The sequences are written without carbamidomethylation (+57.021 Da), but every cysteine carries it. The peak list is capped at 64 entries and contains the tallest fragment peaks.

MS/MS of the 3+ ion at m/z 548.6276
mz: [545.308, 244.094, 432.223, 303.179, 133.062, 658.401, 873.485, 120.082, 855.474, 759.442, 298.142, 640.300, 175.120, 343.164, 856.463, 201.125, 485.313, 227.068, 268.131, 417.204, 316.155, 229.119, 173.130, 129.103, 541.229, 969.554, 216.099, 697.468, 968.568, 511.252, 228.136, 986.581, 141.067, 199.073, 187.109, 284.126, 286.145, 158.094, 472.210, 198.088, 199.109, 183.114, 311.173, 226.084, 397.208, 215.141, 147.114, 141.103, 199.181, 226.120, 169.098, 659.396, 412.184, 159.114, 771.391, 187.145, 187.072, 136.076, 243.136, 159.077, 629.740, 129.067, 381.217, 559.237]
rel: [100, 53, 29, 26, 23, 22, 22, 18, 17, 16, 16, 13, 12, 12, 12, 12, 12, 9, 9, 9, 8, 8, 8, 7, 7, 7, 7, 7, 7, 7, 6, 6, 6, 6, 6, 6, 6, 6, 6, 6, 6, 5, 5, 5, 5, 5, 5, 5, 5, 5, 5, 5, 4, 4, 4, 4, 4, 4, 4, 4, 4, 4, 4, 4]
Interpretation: DQVESVINTIIEGAR
Confidence: very high
Elemental formula: C69H118N20O26; Precursor mass error: +5.1 ppm; Intensity explained: 72%; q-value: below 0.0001; Observed mass: 1642.861 Da; Residues whose order the peaks leave open: D1-Q2, G13-A14
Peak assignments: 175.120 (y1), 303.179 (y3), 432.223 (y4), 545.308 (y5), 658.401 (y6), 759.442 (y7), 873.485 (y8), 986.581 (y9), 244.094 (b2), 343.164 (b3), 472.210 (b4), 559.237 (b5), 771.391 (b7), 158.094 (y1-NH3), 855.474 (y8-H2O), 856.463 (y8-NH3), 968.568 (y9-H2O), 969.554 (y9-NH3), 226.084 (b2-H2O), 227.068 (b2-NH3), 541.229 (b5-H2O), 640.300 (b6-H2O), 216.099 (a2), 129.067 (internal GA), 159.077 (internal EG-CO), 159.114 (internal SV-CO), 169.098 (internal SV-H2O), 187.072 (internal EG), 187.109 (internal SV), 187.145 (internal TI-CO), 201.125 (internal VE-CO), 215.141 (internal TI), 228.136 (internal QV), 229.119 (internal VE), 243.136 (internal IE), 298.142 (internal VES-H2O), 316.155 (internal VES)

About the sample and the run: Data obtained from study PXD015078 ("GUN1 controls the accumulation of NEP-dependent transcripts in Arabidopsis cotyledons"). Derived from Arabidopsis thaliana. Cleaved with trypsin. Note that the instrument was Q Exactive.